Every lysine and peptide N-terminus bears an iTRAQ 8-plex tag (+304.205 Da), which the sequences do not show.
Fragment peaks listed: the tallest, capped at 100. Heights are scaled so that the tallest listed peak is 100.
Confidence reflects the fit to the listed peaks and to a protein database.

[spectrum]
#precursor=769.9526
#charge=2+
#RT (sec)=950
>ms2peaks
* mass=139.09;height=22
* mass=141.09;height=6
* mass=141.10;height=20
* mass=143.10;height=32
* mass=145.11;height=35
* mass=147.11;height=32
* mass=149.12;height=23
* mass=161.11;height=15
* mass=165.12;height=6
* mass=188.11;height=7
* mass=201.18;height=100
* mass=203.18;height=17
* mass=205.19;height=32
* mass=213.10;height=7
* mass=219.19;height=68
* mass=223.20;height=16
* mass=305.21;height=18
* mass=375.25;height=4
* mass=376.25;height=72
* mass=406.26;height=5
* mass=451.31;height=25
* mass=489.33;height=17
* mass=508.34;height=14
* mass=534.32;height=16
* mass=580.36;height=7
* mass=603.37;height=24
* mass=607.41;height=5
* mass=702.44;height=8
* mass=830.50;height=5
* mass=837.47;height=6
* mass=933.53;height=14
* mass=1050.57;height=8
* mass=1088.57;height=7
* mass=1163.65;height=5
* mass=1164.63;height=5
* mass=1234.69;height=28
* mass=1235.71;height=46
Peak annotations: y1 = 451.31, y2 = 580.36, y6 = 1050.57, y7 = 1163.65, b1 = 376.25, b2 = 489.33, b3 = 603.37, b4 = 702.44, b5 = 830.50, cleaved tag = 305.21
What it could be: {"AINVQEEK": "99%"}
Modified residues: only the fixed ones | Formula: C53[13C]14H115N17[15N]2O21 | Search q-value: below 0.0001 | Source protein: Spectrin alpha chain, non-erythrocytic 1 (A0A3Q1EVZ1) | Position in protein: 1375-1382 | Protein's organism: Acanthochromis polyacanthus

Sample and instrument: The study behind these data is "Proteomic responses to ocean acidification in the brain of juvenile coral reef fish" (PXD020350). The sample was obtained from Acanthochromis polyacanthus. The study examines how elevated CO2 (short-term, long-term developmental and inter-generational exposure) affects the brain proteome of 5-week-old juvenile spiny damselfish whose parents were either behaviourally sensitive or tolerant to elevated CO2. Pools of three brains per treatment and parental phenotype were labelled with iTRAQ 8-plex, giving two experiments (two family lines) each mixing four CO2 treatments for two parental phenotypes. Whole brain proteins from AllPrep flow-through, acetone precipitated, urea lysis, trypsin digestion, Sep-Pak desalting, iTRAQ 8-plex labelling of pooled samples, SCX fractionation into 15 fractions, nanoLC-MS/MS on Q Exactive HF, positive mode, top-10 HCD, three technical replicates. Conditions of this sample: material: whole brain; time: juvenile, 5 weeks old; extract: protein, tryptic peptides, SCX fractionated; mixed channels: control and elevated CO2 (short-term, long-term, inter-generational) for sensitive and tolerant parental phenotypes. Peptides were generated by digestion with trypsin. The measurements were made on Q Exactive HF.